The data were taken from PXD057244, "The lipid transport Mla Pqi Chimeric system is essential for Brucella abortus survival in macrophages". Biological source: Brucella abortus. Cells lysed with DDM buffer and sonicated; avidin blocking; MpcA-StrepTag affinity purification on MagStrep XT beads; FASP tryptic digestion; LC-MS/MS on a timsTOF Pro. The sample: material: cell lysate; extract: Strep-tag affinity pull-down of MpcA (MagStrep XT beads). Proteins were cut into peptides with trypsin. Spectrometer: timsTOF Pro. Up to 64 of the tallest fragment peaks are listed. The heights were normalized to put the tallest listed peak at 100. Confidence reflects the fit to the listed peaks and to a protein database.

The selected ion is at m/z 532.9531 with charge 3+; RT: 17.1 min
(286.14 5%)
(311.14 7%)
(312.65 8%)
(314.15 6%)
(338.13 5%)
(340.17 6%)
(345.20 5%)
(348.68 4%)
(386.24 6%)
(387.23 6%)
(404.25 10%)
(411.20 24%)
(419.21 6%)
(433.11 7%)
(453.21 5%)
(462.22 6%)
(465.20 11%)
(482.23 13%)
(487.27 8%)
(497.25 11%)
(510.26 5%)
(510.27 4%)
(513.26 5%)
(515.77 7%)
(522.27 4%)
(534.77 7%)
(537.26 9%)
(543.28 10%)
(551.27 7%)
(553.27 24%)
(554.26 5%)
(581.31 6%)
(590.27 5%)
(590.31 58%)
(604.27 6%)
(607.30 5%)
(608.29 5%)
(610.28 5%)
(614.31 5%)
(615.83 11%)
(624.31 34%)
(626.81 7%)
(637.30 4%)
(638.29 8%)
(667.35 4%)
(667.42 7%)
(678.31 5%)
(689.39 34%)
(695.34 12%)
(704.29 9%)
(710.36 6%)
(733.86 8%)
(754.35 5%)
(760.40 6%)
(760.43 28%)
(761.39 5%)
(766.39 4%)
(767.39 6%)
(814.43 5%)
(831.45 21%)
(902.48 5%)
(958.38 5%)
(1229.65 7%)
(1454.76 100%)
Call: AAPQNAAAAAAVADKEK
ID confidence: confident
Modifications: none | Theoretical neutral mass: 1595.8267 Da | Matched intensity: 59% | Cleavages seen: 11 of 16 | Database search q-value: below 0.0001 | From protein: Cytochrome c family protein (BruAb2_0829, Q577G2) | Residues: 48-64 | Organism: Brucella abortus | Order taken from the database: P3-Q4, A13-D14, K15-K17
Matched peaks: 286.14 int(VAD), 314.15 int(QNA), 345.20 y6++, 386.24 y3-H2O, 404.25 y3, 465.20 b5-NH3, 482.23 b5, 487.27 y10++, 553.27 b6, 590.31 y5, 624.31 b7, 667.35 a8, 678.31 b8-NH3, 689.39 y6, 695.34 b8, 760.43 y7, 766.39 b9, 814.43 y8-NH3, 831.45 y8, 902.48 y9, 1229.65 y13, 1454.76 y15